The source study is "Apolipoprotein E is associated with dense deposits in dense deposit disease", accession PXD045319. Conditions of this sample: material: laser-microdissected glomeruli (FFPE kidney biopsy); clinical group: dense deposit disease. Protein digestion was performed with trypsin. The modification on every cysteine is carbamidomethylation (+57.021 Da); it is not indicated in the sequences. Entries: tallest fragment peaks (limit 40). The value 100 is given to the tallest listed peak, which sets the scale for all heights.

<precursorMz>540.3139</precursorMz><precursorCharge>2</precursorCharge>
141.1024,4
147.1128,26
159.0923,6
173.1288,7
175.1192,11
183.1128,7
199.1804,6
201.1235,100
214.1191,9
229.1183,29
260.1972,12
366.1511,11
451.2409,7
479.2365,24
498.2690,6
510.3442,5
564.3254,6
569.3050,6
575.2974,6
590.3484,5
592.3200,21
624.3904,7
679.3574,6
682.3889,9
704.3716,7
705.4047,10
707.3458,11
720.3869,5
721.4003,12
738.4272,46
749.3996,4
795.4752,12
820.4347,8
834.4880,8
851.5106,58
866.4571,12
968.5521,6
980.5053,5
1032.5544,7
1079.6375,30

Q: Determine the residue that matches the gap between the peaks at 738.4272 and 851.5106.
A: Observed difference: 113.0834. Matching residue: leucine or isoleucine (L/I). Residue mass: 113.0841.

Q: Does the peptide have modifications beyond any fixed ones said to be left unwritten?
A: No modifications to list.

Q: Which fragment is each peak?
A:
y1	147.1128
a2	201.1235
b2	229.1183
y2	260.1972
int(NNH)	366.1511
int(LNNH)	479.2365
y4	510.3442
a6	679.3574
b6	707.3458
y6-NH3	721.4003
y6	738.4272
b7	820.4347
y7-NH3	834.4880
y7	851.5106

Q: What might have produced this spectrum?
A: DLLNNHILK [confident]